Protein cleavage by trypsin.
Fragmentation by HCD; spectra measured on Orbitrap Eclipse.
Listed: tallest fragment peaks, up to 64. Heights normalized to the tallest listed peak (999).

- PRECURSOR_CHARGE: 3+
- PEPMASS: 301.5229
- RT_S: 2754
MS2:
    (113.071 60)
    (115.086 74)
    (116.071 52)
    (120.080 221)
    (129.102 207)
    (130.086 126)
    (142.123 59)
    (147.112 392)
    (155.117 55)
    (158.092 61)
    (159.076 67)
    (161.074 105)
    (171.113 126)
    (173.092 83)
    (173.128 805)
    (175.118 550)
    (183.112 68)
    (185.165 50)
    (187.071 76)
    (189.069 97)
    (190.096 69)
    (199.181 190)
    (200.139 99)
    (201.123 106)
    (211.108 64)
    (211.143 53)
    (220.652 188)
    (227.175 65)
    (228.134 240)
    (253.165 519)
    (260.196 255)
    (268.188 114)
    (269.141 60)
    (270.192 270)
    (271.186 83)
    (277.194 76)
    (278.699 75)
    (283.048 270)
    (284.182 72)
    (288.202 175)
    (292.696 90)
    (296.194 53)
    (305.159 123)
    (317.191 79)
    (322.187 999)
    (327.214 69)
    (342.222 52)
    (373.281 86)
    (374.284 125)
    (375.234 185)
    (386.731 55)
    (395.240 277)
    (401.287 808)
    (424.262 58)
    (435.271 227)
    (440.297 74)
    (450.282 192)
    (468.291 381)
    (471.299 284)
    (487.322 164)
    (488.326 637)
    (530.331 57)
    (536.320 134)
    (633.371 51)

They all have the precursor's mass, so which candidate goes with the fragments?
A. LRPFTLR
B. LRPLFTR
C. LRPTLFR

C
Matches (b and y ions) = 7 for A, 6 for B and 9 for C.

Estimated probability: 99%
Peak annotations:
* 120.080 = Imm-F
* 158.092 = y1-NH3
* 175.118 = y1
* 253.165 = b2-NH3
* 270.192 = b2
* 305.159 = y2-NH3
* 317.191 = y5 2+
* 322.187 = y2
* 395.240 = y6 2+
* 435.271 = y3
* 440.297 = a4
* 450.282 = b4-H2O
* 468.291 = b4
* 536.320 = y4
* 633.371 = y5